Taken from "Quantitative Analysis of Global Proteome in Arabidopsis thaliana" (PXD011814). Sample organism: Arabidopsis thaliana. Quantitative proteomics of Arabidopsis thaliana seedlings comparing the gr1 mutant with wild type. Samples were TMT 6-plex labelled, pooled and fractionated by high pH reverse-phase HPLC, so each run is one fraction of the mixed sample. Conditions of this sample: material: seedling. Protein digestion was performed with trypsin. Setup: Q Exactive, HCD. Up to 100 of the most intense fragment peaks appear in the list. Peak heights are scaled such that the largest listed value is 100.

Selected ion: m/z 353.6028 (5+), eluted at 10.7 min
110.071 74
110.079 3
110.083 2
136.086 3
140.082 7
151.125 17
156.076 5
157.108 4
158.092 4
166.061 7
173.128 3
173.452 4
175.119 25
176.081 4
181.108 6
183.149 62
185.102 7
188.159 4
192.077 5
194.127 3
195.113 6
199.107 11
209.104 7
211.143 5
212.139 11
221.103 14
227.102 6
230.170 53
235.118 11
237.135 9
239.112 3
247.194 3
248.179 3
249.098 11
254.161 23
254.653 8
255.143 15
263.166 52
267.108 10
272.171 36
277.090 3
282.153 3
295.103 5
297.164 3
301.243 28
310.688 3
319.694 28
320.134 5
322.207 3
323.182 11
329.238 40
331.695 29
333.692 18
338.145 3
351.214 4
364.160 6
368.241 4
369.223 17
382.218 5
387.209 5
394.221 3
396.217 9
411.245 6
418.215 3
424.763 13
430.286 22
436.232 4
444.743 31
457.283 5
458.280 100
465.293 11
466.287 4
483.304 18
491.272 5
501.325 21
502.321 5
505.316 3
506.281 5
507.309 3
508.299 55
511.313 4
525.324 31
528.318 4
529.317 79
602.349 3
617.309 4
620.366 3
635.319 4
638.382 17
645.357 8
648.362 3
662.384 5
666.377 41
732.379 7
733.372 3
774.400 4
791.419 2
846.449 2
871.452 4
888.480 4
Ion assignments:
458.280  b2
529.317  b3
110.071  immonium H
183.149  internal-PI-CO
508.299  y4-NH3
230.170  tag ion
263.166  y4(2+)
666.377  b4
329.238  b1
272.171  y2
444.743  y7(2+)
525.324  y4
331.695  y5(2+)
301.243  a1
175.119  y1
254.161  y2-H2O
430.286  a2
501.325  a3
333.692  b4(2+)
638.382  a4
255.143  y2-NH3
199.107  internal-PE-CO
235.118  internal-HP
249.098  internal-EH-H2O
323.182  y5-NH3(2+)
267.108  internal-EH
396.217  y6(2+)
254.653  y4-NH3(2+)
645.357  y5-NH3
209.104  internal-AH
364.160  internal-PEH
411.245  y3-NH3
181.108  internal-AH-CO
227.102  internal-PE
387.209  y6-H2O(2+)
662.384  y5
211.143  internal-PI
320.134  internal-EAH-H2O
382.218  b5(2+)
436.232  y7-NH3(2+)
158.092  y1-NH3
157.108  y1-H2O
774.400  y6-NH3
888.480  y7
871.452  y7-NH3
351.214  internal-PRP
338.145  internal-EAH
239.112  internal-EH-CO
648.362  b4-H2O
791.419  y6
Leading candidate: [+229.1629]-VEAHPIPEHPRPR
How sure: very strong, 99%
Calculated monoisotopic mass: 1762.9794 Da; Mass error: -1.0 ppm; Explained intensity: 77%; Backbone bonds with an ion: 11 of 12; Source protein: Geranylgeranyl diphosphate reductase, chloroplastic (CHLP, Q9CA67); Taxon: Arabidopsis thaliana; Precursor neutral mass: 1762.978 Da; Order not shown by the fragments: P10-R11